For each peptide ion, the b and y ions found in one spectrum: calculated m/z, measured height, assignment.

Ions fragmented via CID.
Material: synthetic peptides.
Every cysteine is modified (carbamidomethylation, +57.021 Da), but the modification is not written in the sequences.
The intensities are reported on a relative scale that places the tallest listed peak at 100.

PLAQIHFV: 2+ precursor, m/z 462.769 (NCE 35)
211.144: 26 <b2>
258.152: 1 <y4++>
265.155: 25 <y2>
282.181: 7 <b3>
330.695: 21 <b6++>
357.700: 2 <y6++>
402.214: 13 <y3>
404.229: 100 <b7++>
410.240: 7 <b4>
414.242: 6 <y7++>
515.298: 5 <y4>
523.324: 10 <b5>
643.356: 11 <y5>
660.383: 40 <b6>
714.393: 85 <y6>
807.451: 10 <b7>
827.477: 10 <y7>

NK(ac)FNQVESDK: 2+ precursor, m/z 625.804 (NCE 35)
262.140: 2 <y2>
285.156: 42 <b2>
349.172: 15 <y3>
387.201: 2 <b6++>
432.224: 18 <b3>
478.214: 18 <y4>
546.267: 3 <b4>
568.783: 15 <y9++>
577.283: 11 <y5>
674.326: 5 <b5>
705.341: 7 <y6>
773.394: 7 <b6>
819.384: 39 <y7>
902.437: 7 <b7>
966.453: 100 <y8>
1104.496: 4 <b9>

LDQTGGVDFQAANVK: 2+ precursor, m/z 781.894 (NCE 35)
246.181: 3 <y2>
357.177: 7 <b3>
360.224: 12 <y3>
431.261: 12 <y4>
458.225: 10 <b4>
502.298: 25 <y5>
515.246: 6 <b5>
572.267: 4 <b6>
603.809: 2 <y12++>
630.357: 21 <y6>
667.839: 27 <y13++>
671.336: 24 <b7>
725.352: 7 <y14++>
777.425: 2 <y7>
892.452: 100 <y8>
933.431: 6 <b9>
991.521: 19 <y9>
1048.542: 36 <y10>
1061.490: 13 <b10>
1105.564: 60 <y11>
1132.527: 10 <b11>
1203.564: 16 <b12>
1206.611: 41 <y12>
1317.607: 11 <b13>
1416.675: 11 <b14>

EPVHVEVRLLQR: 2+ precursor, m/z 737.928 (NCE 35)
463.230: 1 <b4>
506.817: 1 <y8++>
529.346: 4 <y4>
530.301: 3 <b9++>
562.298: 5 <b5>
575.346: 16 <y9++>
624.880: 9 <y10++>
650.872: 4 <b11++>
673.407: 100 <y11++>
685.447: 3 <y5>
691.341: 5 <b6>
784.515: 9 <y6>
913.558: 3 <y7>
946.510: 3 <b8>
1012.626: 3 <y8>
1172.679: 1 <b10>
1300.737: 8 <b11>

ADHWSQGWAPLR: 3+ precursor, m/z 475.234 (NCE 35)
175.119: 2 <y1>
187.071: 5 <b2>
193.132: 16 <y3++>
228.650: 11 <y4++>
288.203: 4 <y2>
321.690: 22 <y5++>
324.130: 3 <b3>
350.200: 16 <y6++>
363.154: 10 <b6++>
385.256: 100 <y3>
391.664: 13 <b7++>
414.230: 2 <y7++>
456.293: 97 <y4>
457.746: 26 <y8++>
484.704: 24 <b8++>
510.210: 6 <b4>
520.223: 57 <b9++>
550.785: 5 <y9++>
597.242: 15 <b5>
619.315: 3 <y10++>
625.291: 1 <b11++>
642.372: 14 <y5>
699.394: 20 <y6>
725.300: 12 <b6>
782.322: 16 <b7>
968.401: 3 <b8>
1039.438: 2 <b9>

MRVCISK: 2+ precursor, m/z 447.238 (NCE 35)
147.113: 19 <y1>
234.145: 34 <y2>
274.128: 4 <b4++>
288.149: 10 <b2>
330.670: 18 <b5++>
347.229: 8 <y3>
374.186: 24 <b6++>
381.718: 4 <y6++>
387.217: 5 <b3>
507.260: 6 <y4>
547.248: 38 <b4>
606.328: 19 <y5>
660.332: 85 <b5>
747.364: 100 <b6>
762.429: 1 <y6>

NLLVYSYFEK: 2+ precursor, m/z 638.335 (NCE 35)
228.134: 15 <b2>
341.218: 52 <b3>
423.224: 6 <y3>
440.287: 36 <b4>
524.771: 3 <y8++>
581.313: 2 <y9++>
586.287: 10 <y4>
603.350: 9 <b5>
673.319: 19 <y5>
690.382: 4 <b6>
836.383: 100 <y6>
853.445: 2 <b7>
935.451: 90 <y7>
1000.514: 1 <b8>
1048.535: 68 <y8>
1129.556: 3 <b9>

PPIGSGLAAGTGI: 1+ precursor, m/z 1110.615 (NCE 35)
308.197: 1 <b3>
365.218: 16 <b4>
418.230: 5 <y5>
452.250: 18 <b5>
489.267: 4 <y6>
509.272: 13 <b6>
602.351: 2 <y7>
622.356: 61 <b7>
659.372: 3 <y8>
693.393: 90 <b8>
746.404: 32 <y9>
764.430: 100 <b9>
803.426: 36 <y10>
821.452: 21 <b10>
916.510: 10 <y11>
922.499: 32 <b11>
979.521: 19 <b12>
1013.563: 49 <y12>

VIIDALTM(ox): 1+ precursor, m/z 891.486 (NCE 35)
267.101: 6 <y2>
326.244: 1 <b3>
380.185: 10 <y3>
441.271: 4 <b4>
451.222: 10 <y4>
512.308: 76 <b5>
566.249: 17 <y5>
625.392: 100 <b6>
679.333: 30 <y6>
726.440: 61 <b7>

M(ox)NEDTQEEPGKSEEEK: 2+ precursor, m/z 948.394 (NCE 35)
391.128: 4 <b3>
405.198: 4 <y3>
506.155: 10 <b4>
534.241: 4 <y4>
607.203: 4 <b5>
621.273: 16 <y5>
695.820: 8 <y12++>
735.261: 4 <b6>
749.368: 2 <y6>
753.334: 2 <y13++>
806.389: 4 <y7>
810.820: 2 <b14++>
817.855: 6 <y14++>
864.304: 10 <b7>
874.876: 8 <y15++>
903.442: 100 <y8>
993.347: 20 <b8>
1032.484: 18 <y9>
1161.527: 12 <y10>
1275.516: 4 <b11>
1289.586: 6 <y11>
1390.633: 18 <y12>
1491.590: 4 <b13>
1505.660: 6 <y13>
1620.633: 4 <b14>
1749.676: 2 <b15>